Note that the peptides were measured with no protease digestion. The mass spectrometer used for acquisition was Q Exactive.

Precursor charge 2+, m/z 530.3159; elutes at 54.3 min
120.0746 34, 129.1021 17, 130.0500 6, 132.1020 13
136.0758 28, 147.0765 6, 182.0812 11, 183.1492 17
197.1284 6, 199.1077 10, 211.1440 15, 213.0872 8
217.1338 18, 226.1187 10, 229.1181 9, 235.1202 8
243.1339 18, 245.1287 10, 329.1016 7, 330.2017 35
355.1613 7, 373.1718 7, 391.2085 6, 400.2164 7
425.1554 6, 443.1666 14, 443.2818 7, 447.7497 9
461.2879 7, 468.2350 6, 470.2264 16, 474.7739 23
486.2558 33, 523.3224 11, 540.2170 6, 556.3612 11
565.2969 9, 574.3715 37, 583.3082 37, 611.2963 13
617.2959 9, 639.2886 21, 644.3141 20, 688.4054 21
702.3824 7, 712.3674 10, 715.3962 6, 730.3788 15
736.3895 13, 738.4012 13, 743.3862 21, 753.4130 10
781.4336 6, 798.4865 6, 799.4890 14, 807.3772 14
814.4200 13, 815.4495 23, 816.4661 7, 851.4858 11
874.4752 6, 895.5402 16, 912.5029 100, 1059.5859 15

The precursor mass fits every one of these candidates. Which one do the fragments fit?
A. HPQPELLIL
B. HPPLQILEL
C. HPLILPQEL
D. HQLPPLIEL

It is C, HPLILPQEL.

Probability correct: 0.99
Peak assignments:
m/z 132.1020: y1
m/z 235.1202: b2
m/z 243.1339: y2-H2O
m/z 443.2818: b4-H2O
m/z 461.2879: b4
m/z 486.2558: y4
m/z 556.3612: b5-H2O
m/z 574.3715: b5
m/z 799.4890: b7
Probable co-eluting peptide: FPDEKIPTL (2+, m/z 530.29): b2 245.1287, y3 330.2017, b5 617.2959, b6 730.3788, y7 815.4495, y8 912.5029